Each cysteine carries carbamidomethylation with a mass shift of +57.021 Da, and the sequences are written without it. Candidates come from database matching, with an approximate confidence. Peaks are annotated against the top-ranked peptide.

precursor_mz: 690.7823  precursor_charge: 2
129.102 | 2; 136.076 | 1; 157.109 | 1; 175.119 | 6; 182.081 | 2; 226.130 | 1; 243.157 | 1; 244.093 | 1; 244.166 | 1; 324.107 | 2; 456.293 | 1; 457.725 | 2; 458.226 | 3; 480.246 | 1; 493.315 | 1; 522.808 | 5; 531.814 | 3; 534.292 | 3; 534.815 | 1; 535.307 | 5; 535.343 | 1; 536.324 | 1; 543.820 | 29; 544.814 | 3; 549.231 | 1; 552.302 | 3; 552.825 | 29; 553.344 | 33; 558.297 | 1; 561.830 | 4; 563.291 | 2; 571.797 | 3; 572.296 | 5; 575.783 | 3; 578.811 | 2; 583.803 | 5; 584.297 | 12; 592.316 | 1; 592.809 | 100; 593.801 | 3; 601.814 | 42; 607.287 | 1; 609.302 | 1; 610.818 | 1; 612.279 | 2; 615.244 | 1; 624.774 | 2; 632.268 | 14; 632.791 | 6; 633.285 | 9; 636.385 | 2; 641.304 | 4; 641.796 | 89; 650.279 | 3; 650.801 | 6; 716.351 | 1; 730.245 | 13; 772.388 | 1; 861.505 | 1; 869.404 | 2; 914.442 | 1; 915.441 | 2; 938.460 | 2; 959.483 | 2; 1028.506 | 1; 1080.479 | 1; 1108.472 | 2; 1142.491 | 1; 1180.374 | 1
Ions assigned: 157.11 (y1-H2O), 175.12 (y1), 226.13 (b2-H3PO4), 324.11 (b2), 456.29 (y4), 480.25 (y8-H3PO4²⁺), 536.32 (y5-NH3), 549.23 (b4-H3PO4), 553.34 (y5), 558.30 (y9-H3PO4²⁺), 607.29 (y9²⁺), 636.39 (y6-H3PO4), 641.80 (p-H3PO4²⁺), 716.35 (y6-H2O), 730.25 (b5-H3PO4), 959.48 (y8-H3PO4), 1108.47 (b9-H3PO4)
Likeliest peptide: S(ph)RS(ph)RT(ph)PPAIR
Probability: 0.99
Elemental formula: C47H88N19O23P3 | Calculated monoisotopic mass: 1379.5513 Da | Precursor error: -0.9 ppm | Cleavages seen: 5 of 9 | Measured neutral mass: 1379.550 Da | Stretches of unproven order: S3-T5, P7-I9

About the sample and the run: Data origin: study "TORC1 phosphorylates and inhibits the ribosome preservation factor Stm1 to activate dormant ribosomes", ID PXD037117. The study covers Saccharomyces cerevisiae and Homo sapiens. The sample: extract: phosphopeptides (Fe(III)-IMAC enrichment). The instrument in this experiment was Orbitrap Fusion Lumos.